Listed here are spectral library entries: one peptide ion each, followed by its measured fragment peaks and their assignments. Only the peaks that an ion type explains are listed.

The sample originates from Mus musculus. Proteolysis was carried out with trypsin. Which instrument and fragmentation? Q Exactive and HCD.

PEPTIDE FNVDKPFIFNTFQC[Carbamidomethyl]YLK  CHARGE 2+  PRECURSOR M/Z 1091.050
214.119 33 int. NV
234.126 30 a2
244.130 158 int. DK
245.093 36 b2-NH3
245.130 32 int. PF
260.198 78 y2
262.119 833 b2
343.198 28 int. VDK
361.188 201 b3
423.262 79 y3
459.191 39 b4-NH3
476.215 291 b4
583.296 106 y4
604.311 130 b5
701.373 32 b6
711.353 44 y5
853.451 184 y13++
858.425 33 y6
910.958 42 y14++
911.461 83 y14++ isotope
959.478 24 y7
960.486 41 y15++
961.507 148 b8
1073.527 157 y8
1082.540 91 prec-NH3++
1220.578 281 y9
1333.663 82 y10
1470.757 27 b12
1480.745 78 y11
1577.784 999 y12
1598.822 35 b13
1820.908 34 y14
P(correct): 99%

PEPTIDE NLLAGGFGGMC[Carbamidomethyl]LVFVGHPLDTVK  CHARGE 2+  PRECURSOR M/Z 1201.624
200.139 419 a2
211.106 49 b2-NH3
228.135 502 b2
299.172 82 int. LAGG
313.223 73 a3
323.209 58 b3-H2O
341.219 464 b3
347.229 234 y3
412.253 51 b4
452.247 66 b5-NH3
462.255 73 y4
526.298 109 b6
656.348 101 b7-NH3
672.395 999 y6
809.456 194 y7
866.475 753 y8
965.535 291 y9
967.477 71 y18++
996.001 258 y19++
1031.516 212 y20++
1060.467 77 b11-H2O
1088.058 225 y21++
1112.616 696 y10
1193.113 254 prec-NH3++
1211.681 223 y11
1290.644 103 b13
1324.776 74 y12
1484.791 285 y13
1519.737 78 b15-NH3
1615.835 119 y14
1672.853 239 y15
1729.888 508 y16
1876.951 102 y17
1933.980 90 y18
1990.987 353 y19
2062.051 515 y20
P(correct): 99%

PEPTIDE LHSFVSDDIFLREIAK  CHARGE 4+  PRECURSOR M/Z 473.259
147.113 453 y1
175.071 69 int. SD-CO
185.056 81 int. SD-H2O
201.124 361 y2-NH3
203.067 268 int. SD
218.150 340 y2
225.099 50 int. HS
234.124 112 b4-H2O++
251.150 708 b2
318.095 308 int. SDD
320.173 294 b3-H2O
331.235 66 y3
338.183 342 b3
376.187 54 int. DIF
438.769 681 y7++
460.282 47 y4
467.240 573 b4-H2O
485.251 438 b4
495.312 442 y8++
552.825 620 y9++
556.327 49 a5
566.310 67 b5-H2O
584.321 299 b5
610.339 502 y10++
644.853 91 y11-H2O++
653.856 999 y11++
729.464 253 y6
876.535 554 y7
901.411 66 b8
P(correct): 99%